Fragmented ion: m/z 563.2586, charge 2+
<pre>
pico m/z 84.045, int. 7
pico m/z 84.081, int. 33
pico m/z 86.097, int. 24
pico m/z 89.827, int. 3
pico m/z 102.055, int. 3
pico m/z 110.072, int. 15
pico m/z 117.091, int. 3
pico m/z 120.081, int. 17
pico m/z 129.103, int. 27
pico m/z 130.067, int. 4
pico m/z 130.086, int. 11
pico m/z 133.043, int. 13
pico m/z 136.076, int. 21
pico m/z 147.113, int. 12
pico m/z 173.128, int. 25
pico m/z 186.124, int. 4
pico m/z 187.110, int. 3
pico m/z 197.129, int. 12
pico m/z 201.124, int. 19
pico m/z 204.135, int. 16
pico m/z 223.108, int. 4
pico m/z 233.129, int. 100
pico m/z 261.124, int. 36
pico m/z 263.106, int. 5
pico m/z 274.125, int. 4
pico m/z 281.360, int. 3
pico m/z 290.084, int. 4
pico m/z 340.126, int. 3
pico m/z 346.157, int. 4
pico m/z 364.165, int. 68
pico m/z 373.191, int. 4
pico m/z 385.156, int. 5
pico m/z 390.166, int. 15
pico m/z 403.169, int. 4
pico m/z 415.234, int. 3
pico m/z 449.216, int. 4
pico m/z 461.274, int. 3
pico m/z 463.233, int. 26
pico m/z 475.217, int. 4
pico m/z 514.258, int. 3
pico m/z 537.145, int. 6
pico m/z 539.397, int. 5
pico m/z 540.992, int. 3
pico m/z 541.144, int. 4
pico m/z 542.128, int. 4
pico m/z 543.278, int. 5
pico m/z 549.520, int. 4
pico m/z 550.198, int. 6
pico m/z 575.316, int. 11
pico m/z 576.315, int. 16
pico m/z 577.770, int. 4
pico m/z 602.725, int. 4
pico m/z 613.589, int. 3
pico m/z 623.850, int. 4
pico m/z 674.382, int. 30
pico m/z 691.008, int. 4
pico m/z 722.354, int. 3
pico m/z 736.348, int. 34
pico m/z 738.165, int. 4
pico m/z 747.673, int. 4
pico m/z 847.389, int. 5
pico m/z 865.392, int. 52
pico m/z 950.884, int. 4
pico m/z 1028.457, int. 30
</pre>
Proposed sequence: PYEC[Carbamidomethyl]LVC[Carbamidomethyl]GK (90%)
Elemental formula: C48H76N12O15S2; Monoisotopic mass: 1124.4995 Da; Intensity explained: 70%
Matched peaks: 147.113 is y1; 204.135 is y2; 364.165 is y3; 463.233 is y4; 576.315 is y5; 736.348 is y6; 865.392 is y7; 1028.457 is y8; 261.124 is b2; 390.166 is b3; 550.198 is b4; 129.103 is y1-H2O; 130.086 is y1-NH3; 186.124 is y2-H2O; 187.110 is y2-NH3; 346.157 is y3-H2O; 847.389 is y7-H2O; 233.129 is a2; 274.125 is internal C[Carbamidomethyl]L; 290.084 is internal EC[Carbamidomethyl]; 373.191 is internal C[Carbamidomethyl]LV; 84.045 is immonium E-H2O; 84.081 is immonium K-NH3; 86.097 is immonium L/I; 102.055 is immonium E; 133.043 is immonium C(cam); 136.076 is immonium Y

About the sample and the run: Sample origin: Homo sapiens. Recorded for this sample: strain: U2OS; extract: His10-SUMO-2 conjugate purification (denaturing). Protein digestion was performed with trypsin. The method of fragmentation was HCD.